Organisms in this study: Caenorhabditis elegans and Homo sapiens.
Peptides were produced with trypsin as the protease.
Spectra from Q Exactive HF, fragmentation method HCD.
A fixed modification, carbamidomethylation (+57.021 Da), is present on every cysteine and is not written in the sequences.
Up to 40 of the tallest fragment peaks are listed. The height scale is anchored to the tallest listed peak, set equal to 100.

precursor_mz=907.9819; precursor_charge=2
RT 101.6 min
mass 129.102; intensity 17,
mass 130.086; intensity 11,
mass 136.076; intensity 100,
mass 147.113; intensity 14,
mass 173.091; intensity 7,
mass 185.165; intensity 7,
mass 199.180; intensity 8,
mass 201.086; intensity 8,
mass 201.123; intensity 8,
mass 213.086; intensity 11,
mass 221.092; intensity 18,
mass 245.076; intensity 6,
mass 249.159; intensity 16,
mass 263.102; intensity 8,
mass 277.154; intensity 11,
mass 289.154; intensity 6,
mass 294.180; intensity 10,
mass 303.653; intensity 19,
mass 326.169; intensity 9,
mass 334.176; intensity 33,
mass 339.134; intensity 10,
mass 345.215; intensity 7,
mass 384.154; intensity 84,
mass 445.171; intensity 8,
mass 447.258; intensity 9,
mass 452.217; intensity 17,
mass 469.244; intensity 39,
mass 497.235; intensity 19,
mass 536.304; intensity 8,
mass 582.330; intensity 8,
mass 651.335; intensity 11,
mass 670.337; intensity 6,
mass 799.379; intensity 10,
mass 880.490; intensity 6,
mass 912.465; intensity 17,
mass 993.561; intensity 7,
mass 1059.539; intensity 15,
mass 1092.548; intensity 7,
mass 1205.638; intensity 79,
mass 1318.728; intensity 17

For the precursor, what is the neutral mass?
A neutral mass of 1813.949 Da follows from (m/z − 1.00728) × 2.

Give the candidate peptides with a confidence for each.
  YGYILPDITKDELFK | 99%

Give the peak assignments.
129.102 is y1-H2O, 130.086 is y1-NH3, 136.076 is immonium Y, 147.113 is y1, 213.086 is internal PD, 221.092 is b2, 245.076 is internal DE, 277.154 is y2-NH3, 294.180 is y2, 326.169 is internal LPD, 334.176 is internal GYI, 384.154 is b3, 447.258 is internal GYIL, 469.244 is a4, 497.235 is b4, 536.304 is y4, 651.335 is y5, 670.337 is internal PDITKD, 993.561 is y8, 1205.638 is y10, 1318.728 is y11

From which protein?
Large ribosomal subunit protein uL15m (MRPL15, Q9P015, Homo sapiens), residues 240 to 254.

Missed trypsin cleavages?
1; cleavage was missed after K10.

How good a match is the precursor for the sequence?
Since the calculated m/z is 907.9824, the error works out to -0.5 ppm.

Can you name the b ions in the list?
b2, b3 and b4.